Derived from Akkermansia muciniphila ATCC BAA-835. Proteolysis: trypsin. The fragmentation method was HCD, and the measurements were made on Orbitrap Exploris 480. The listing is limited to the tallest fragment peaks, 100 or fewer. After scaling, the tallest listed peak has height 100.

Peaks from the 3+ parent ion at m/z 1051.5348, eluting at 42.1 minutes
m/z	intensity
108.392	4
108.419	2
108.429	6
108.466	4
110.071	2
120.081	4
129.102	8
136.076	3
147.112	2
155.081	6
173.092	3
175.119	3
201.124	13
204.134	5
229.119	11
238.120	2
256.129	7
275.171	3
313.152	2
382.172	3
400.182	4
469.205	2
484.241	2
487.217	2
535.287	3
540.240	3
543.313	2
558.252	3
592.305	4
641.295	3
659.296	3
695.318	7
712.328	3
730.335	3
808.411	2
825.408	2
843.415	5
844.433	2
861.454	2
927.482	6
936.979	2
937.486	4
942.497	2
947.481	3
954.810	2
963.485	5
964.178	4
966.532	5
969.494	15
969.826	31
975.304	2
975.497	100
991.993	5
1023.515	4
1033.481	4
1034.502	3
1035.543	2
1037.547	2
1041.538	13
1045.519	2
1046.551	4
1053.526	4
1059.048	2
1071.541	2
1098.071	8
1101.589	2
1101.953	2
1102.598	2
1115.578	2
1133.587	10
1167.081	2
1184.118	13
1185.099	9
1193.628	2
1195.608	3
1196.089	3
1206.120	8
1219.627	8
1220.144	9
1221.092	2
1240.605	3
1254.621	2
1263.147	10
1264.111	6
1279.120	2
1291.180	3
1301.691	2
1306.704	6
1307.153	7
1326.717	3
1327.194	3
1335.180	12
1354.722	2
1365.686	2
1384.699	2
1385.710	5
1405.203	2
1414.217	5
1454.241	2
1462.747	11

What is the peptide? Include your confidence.
VEPGTGSSATAIVESGTIRVGMPFICGPYAGK, 0.99

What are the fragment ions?
imm F	120.081
y1-18	129.102
imm Y	136.076
y1	147.112
a2	201.124
y2	204.134
b2	229.119
internal PGT-18	238.120
internal PGT	256.129
y3	275.171
internal PGTG	313.152
internal PGTGS	400.182
b5	484.241
internal PGTGSS	487.217
y5	535.287
y6	592.305
y7	695.318
y8	808.411
y18^2	927.482
y30^3	975.497
y19^2	991.993
y20^2	1041.538
precursor-18^3	1045.519
b12-18	1053.526
b12	1071.541
y21^2	1098.071
y22^2	1133.587
y23^2	1184.118
y24^2	1219.627
y12	1240.605
y25-17^2	1254.621
y25^2	1263.147
y27^2	1335.180
y28^2	1385.710
y29-18^2	1405.203
y29^2	1414.217
y30-17^2	1454.241
y30^2	1462.747